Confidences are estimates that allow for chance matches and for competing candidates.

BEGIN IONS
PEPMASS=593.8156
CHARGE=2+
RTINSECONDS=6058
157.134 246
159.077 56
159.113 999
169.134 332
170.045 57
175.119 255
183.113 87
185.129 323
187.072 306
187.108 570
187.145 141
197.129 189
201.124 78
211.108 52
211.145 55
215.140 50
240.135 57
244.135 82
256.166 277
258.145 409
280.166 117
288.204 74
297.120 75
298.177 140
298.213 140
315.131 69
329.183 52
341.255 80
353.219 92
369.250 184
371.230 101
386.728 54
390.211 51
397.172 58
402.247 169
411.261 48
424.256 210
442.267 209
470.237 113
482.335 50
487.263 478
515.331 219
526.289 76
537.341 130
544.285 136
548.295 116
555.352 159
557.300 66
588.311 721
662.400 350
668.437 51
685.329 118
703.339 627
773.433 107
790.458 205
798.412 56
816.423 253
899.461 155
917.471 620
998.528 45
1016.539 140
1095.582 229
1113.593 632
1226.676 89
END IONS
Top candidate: [-17.0265]-QVGEQFLNIR (high)
Modifications: cyclisation to pyroglutamate on the N-terminus
Theoretical neutral mass: 1185.6142 Da
Mass error: +2.0 ppm
Matched intensity: 13%
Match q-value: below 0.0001
Neutral mass: 1185.617 Da
Order not shown by the fragments: Q1-V2, G3-E4
Fragment annotation: 175.119 y1, 288.204 y2, 402.247 y3, 515.331 y4, 662.400 y5, 790.458 y6, 211.108 b2, 397.172 b4, 773.433 y6-17, 183.113 a2, 240.135 a3
Probably mixed in: SVALAILPVTLDTPTNR/3 at m/z 594.35, with 187.108 b2, 258.145 b3, 371.230 b4, 390.211 y3, 442.267 b5, 487.263 y4, 555.352 b6, 588.311 y5, 668.437 b7, 703.339 y6, 816.423 y7, 917.471 y8, 1016.539 y9, 1113.593 y10, 1226.676 y11

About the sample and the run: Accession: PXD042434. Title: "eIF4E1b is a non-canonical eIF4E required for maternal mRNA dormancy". The biological source of the sample is Danio rerio. For digestion, trypsin was used. Fragmented by HCD.